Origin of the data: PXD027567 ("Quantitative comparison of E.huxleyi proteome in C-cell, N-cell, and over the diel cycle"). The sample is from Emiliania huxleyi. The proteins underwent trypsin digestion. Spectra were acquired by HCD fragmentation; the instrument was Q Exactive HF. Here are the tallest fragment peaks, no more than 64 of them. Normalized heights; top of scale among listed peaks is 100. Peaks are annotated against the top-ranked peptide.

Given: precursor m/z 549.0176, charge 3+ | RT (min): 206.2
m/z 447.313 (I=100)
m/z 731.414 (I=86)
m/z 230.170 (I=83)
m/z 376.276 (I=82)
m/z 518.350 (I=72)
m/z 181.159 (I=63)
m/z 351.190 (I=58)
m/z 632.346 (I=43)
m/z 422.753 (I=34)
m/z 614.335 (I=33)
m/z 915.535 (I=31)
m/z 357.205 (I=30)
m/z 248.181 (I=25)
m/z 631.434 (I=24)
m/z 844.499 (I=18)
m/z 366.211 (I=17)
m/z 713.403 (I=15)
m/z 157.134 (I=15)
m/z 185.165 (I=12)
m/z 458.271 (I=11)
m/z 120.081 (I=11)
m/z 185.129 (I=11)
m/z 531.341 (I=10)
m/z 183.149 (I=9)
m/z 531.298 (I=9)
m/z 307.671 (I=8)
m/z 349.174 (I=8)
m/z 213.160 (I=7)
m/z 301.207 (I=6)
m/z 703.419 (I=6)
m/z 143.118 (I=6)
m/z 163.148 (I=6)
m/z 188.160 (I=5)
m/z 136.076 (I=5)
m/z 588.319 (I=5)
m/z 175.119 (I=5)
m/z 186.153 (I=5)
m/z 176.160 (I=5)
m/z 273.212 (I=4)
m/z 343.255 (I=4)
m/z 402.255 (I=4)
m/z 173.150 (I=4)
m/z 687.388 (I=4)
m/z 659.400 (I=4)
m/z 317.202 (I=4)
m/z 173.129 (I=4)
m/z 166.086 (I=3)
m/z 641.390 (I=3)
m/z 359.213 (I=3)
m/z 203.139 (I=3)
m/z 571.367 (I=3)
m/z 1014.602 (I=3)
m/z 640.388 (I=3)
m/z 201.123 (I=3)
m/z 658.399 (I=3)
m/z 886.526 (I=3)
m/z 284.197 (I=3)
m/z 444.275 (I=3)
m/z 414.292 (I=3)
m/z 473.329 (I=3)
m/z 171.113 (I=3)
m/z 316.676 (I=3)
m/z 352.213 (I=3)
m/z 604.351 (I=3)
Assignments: 143.118: internal-AV-CO, 157.134: internal-LA-CO, 171.113: internal-AV, 173.129: internal-TV-CO, 185.129: internal-LA, 185.165: internal-VL-CO, 201.123: internal-TV, 213.160: internal-VL, 230.170: whole tag, 273.212: a1, 284.197: internal-VLA, 301.207: b1, 376.276: y1, 402.255: b2, 447.313: y2, 518.350: y3, 531.298: b3, 604.351: a4, 614.335: b4-H2O, 631.434: y4, 632.346: b4, 703.419: a5, 713.403: b5-H2O, 731.414: b5, 844.499: b6, 915.535: b7, 1014.602: b8
Peptide matches:
* (tmt)-ATETVLAVLAAK(tmt) (high)
Monoisotopic mass: 1644.0228 Da
Error: +5.0 ppm
Share of listed intensity explained: 64%
Order not shown by the fragments: none